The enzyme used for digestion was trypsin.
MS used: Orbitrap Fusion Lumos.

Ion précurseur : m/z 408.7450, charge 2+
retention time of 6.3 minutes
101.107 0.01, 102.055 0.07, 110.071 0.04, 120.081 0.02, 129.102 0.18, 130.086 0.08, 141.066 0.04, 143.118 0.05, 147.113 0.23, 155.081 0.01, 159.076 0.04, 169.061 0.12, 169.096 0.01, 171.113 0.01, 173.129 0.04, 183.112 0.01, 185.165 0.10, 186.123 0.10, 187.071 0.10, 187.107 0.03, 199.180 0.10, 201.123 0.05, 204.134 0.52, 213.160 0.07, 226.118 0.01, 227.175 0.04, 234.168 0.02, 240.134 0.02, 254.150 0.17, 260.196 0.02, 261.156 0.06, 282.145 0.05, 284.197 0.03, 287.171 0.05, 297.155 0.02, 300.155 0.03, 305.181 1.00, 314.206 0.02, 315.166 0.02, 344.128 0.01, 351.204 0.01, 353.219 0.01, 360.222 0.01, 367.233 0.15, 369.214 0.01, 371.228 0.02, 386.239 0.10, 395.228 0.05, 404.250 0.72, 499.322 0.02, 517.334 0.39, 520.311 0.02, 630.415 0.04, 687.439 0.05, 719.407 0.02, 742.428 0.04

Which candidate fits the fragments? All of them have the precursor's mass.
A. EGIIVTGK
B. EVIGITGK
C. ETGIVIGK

Choice A, EGIIVTGK. Ion types: b and y; matched: 9 for A, 4 for B and 3 for C.

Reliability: 99%
Labelled peaks:
101.107,imm(K)
102.055,a1
129.102,y1-H2O
130.086,y1-NH3
143.118,internal GI-CO
147.113,y1
159.076,a2
169.061,b2-H2O
171.113,internal GI
173.129,internal VT-CO
183.112,internal VT-H2O
185.165,internal IV-CO
186.123,y2-H2O
187.071,b2
187.107,y2-NH3
199.180,internal II-CO
201.123,internal VT
204.134,y2
213.160,internal IV
227.175,internal II
282.145,b3-H2O
284.197,internal GII
287.171,y3-H2O
300.155,b3
305.181,y3
314.206,internal IVT
371.228,internal IVTG
386.239,y4-H2O
395.228,b4-H2O
404.250,y4
499.322,y5-H2O
517.334,y5
630.415,y6
687.439,y7